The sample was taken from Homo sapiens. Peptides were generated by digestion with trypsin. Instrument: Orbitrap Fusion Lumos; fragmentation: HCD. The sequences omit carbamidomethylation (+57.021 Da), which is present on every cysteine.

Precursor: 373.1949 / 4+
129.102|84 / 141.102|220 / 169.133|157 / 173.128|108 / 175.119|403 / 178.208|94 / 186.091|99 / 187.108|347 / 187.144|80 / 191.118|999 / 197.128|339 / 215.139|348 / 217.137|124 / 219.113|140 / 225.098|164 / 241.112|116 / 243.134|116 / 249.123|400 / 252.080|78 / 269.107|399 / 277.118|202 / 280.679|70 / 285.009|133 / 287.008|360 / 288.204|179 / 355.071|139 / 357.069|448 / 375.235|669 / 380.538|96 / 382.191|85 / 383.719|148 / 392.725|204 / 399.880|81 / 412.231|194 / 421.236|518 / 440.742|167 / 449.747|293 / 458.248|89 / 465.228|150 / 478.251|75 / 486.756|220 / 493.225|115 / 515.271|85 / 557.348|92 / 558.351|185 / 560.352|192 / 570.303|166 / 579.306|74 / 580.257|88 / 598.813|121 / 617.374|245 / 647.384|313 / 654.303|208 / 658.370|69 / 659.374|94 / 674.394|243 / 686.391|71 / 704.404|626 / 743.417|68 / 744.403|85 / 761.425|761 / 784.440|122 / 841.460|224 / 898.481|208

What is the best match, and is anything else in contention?
AFELMHSGK[+114.0429]SIR (secure, 99%)

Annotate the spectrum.
175.119,y(1)
191.118,a(2)
219.113,b(2)
288.204,y(2)
375.235,y(3)
382.191,int LMH
440.742,y(7)-H2O²⁺
449.747,y(7)²⁺
515.271,y(8)²⁺
617.374,y(4)
674.394,y(5)
743.417,y(6)-H2O
744.403,y(6)-NH3
761.425,y(6)
898.481,y(7)

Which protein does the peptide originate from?
Alcohol dehydrogenase class-3 (ADH5, P11766), residues 358 to 369.

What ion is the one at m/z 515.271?
The annotation at m/z 515.271 is y(8)²⁺, which stands for the last 8 residues (MHSGKSIR), charge 2+.

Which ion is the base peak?
Ion a(2) is the peak at m/z 191.118: the first 2 residues (AF), charge 1+, minus CO.

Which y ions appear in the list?
y1, y2, y3, y4, y5, y6, y7 and y8.